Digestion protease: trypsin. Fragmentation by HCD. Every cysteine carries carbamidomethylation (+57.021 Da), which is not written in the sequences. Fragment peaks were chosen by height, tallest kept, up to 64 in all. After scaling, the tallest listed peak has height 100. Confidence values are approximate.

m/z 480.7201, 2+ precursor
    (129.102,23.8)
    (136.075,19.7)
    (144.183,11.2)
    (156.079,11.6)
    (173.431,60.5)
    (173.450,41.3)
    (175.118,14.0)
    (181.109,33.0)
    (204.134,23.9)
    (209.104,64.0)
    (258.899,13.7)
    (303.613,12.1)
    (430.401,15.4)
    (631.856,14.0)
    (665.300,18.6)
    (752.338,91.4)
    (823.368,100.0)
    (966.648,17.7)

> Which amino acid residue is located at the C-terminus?
That is arginine (R).

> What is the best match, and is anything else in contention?
  HASMSANSR	0.99

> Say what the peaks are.
y8 823.368 | y7 752.338 | b2 209.104 | a2 181.109 | y6 665.300 | y1 175.118

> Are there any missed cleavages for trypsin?
It has none.

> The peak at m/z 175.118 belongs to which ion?
m/z 175.118, ion y1, the last residue (R), charge 1+.

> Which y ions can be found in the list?
y1, y6, y7 and y8.